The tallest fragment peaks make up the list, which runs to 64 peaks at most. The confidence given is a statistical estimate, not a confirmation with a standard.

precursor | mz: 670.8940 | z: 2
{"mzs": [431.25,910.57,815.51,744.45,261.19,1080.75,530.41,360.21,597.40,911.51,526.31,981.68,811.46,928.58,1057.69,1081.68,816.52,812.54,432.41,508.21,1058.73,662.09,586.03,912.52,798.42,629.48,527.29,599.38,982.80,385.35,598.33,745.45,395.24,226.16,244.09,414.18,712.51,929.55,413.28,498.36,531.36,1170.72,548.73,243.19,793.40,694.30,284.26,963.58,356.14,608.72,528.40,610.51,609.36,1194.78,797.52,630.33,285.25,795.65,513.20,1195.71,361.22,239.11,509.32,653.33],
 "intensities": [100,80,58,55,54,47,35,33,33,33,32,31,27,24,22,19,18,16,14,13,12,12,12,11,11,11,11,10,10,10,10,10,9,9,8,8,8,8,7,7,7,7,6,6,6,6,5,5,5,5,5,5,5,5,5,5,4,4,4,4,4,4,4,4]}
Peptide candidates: {"GILELADVVAVNK": 0.99}
Modifications: none | Chemical formula: C60H105N15O19 | Theoretical neutral mass: 1339.7711 Da | Explained intensity: 91% | Organism: Cutibacterium granulosum | Observed mass: 1339.773 Da
Peak annotations: 243.19 = y2-H2O, 244.09 = y2-NH3, 261.19 = y2, 284.26 = b3, 360.21 = y3, 361.22 = y3 13C, 385.35 = a4, 395.24 = b4-H2O, 414.18 = y4-NH3, 431.25 = y4, 432.41 = y4 13C, 498.36 = a5, 508.21 = b5-H2O, 526.31 = b5, 527.29 = b5 13C, 530.41 = y5, 531.36 = y5 13C, 586.03 = y11^2, 597.40 = b6, 598.33 = b6 13C, 629.48 = y6, 630.33 = y6 13C, 662.09 = parent-H2O^2, 712.51 = b7, 744.45 = y7, 745.45 = y7 13C, 793.40 = b8-H2O, 797.52 = y8-H2O, 798.42 = y8-NH3, 811.46 = b8, 812.54 = b8 13C, 815.51 = y8, 816.52 = y8 13C, 910.57 = b9, 911.51 = b9 13C, 928.58 = y9, 929.55 = y9 13C, 963.58 = b10-H2O, 981.68 = b10, 982.80 = b10 13C, 1057.69 = y10, 1058.73 = y10 13C, 1080.75 = b11, 1081.68 = b11 13C, 1170.72 = y11, 1194.78 = b12, 1195.71 = b12 13C

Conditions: Sample from Cutibacterium granulosum DSM 20700. Protein cleavage by trypsin. The measurements used Orbitrap Fusion Lumos as the mass spectrometer and CID for fragmentation. Fragments were measured at unit resolution, so match them within 0.5 m/z.